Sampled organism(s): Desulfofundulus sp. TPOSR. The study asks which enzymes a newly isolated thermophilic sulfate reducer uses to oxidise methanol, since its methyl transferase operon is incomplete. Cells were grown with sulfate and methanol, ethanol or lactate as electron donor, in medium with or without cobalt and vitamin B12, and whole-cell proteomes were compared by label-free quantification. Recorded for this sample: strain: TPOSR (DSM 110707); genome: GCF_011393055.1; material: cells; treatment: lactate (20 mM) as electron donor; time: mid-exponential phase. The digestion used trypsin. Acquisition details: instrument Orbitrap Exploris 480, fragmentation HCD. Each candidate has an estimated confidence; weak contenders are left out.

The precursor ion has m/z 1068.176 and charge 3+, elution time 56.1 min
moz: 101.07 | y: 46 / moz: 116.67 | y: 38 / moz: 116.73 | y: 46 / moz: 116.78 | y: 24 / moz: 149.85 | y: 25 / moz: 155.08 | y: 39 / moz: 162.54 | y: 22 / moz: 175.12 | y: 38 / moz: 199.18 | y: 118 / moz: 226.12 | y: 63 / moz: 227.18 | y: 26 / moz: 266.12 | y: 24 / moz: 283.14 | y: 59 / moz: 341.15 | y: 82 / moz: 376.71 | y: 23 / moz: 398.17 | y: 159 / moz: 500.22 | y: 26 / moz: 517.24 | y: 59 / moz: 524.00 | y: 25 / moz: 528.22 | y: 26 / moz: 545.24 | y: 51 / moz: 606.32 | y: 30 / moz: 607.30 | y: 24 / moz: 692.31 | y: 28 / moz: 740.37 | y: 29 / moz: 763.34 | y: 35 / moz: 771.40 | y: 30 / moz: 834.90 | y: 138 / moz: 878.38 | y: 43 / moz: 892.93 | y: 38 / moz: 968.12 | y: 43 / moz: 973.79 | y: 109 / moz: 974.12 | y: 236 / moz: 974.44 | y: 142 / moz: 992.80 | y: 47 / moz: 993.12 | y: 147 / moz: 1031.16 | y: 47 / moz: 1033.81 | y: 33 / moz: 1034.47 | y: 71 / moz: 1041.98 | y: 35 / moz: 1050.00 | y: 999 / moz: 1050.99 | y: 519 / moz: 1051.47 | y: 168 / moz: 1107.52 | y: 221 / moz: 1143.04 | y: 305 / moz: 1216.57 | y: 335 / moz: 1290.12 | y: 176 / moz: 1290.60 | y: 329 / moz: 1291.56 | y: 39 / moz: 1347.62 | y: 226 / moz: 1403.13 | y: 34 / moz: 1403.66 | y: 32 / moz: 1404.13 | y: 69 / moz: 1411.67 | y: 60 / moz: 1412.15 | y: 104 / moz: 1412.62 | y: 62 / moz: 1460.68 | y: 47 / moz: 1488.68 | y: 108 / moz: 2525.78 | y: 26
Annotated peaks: y18(2+) at 1050.00; y21(2+) at 1216.57; y20(2+) at 1143.04; y25(3+)+i at 974.12; y23(2+) at 1347.62; y19(2+) at 1107.52; y22(2+) at 1290.12; int(GPQD) at 398.17; y26(3+)+i at 993.12; y14(2+) at 834.90; a2 at 199.18; y25(3+) at 973.79; y26(2+) at 1488.68; int(PQD) at 341.15; int(PQ) at 226.12; y24(2+) at 1411.67; int(GPQ) at 283.14; y26(3+) at 992.80; imm Q at 101.07; int(GP) at 155.08; y1 at 175.12; y24-NH3(2+) at 1403.13; b7 at 771.40; b6-H2O at 606.32; y6 at 740.37; b2 at 227.18; b6-NH3 at 607.30
Possible peptides: {"LIGPQDFFADPAFDQARQMANEIASYMR": 0.90}
Mods: none | Bonds covered: 12 of 27 | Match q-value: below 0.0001 | Source protein: Fructose-1,6-bisphosphate aldolase/phosphatase (fbp, A0A1M6EZI1) | Location: 302-329 | Observed mass: 3201.506 Da | Residues whose order the peaks leave open: P11-D14, Q15-E22, I23-M27